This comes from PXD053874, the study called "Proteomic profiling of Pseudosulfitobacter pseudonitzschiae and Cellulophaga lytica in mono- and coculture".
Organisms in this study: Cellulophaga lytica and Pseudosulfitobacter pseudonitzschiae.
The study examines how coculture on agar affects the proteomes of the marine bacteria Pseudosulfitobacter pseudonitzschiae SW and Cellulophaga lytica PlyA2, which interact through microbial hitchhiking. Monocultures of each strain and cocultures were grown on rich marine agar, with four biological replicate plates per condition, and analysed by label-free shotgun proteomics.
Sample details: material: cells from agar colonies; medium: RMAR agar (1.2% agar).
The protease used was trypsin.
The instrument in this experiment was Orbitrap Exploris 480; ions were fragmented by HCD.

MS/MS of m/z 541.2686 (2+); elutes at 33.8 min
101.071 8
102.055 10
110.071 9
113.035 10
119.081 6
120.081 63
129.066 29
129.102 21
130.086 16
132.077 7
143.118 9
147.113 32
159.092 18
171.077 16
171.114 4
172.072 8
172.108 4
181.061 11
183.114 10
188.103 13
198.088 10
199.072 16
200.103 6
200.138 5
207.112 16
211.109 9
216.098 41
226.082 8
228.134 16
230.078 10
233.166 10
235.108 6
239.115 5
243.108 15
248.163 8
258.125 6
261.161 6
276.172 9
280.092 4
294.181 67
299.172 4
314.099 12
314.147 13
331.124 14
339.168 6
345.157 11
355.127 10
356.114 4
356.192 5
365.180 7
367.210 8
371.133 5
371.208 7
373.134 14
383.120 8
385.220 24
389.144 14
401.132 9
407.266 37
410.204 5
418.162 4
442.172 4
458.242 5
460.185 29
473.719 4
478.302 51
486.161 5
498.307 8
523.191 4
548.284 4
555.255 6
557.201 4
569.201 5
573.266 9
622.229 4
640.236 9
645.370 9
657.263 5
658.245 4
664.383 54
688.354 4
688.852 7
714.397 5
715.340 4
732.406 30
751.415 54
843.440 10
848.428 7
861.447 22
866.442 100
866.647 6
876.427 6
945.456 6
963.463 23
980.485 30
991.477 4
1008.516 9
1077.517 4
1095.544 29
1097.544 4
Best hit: TNDSWALFK, probability 99%
Mods: none; Monoisotopic mass: 1080.5240 Da; Precursor error: -1.3 ppm; Bonds covered: 8 of 8; From protein: Cytokinin riboside 5'-monophosphate phosphoribohydrolase (Celly_2781, F0RB21); Position in protein: 15-23; Species: Cellulophaga lytica; Residues the ladder does not order: none
Annotated peaks:
| m/z | ion |
|---|---|
| 866.442 | y7 |
| 294.181 | y2 |
| 120.081 | immonium F |
| 664.383 | y5 |
| 751.415 | y6 |
| 478.302 | y4 |
| 216.098 | b2 |
| 407.266 | y3 |
| 147.113 | y1 |
| 980.485 | y8 |
| 460.185 | int. DSWA |
| 963.463 | y8-NH3 |
| 129.102 | y1-H2O |
| 159.092 | immonium W |
| 199.072 | b2-NH3 |
| 130.086 | y1-NH3 |
| 331.124 | b3 |
| 389.144 | int. DSW |
| 188.103 | a2 |
| 314.099 | b3-NH3 |
| 345.157 | int. SWA |
| 230.078 | int. ND |
| 198.088 | b2-H2O |
| 233.166 | int. LF-CO |
| 401.132 | b4-NH3 |
| 276.172 | y2-H2O |
| 367.210 | y6-H2O++ |
| 371.208 | int. WAL |
| 848.428 | y7-H2O |
| 258.125 | int. WA |
| 261.161 | int. LF |
| 458.242 | int. SWAL |
| 657.263 | b6-H2O |
| 371.133 | int. DSW-H2O |
| 658.245 | b6-NH3 |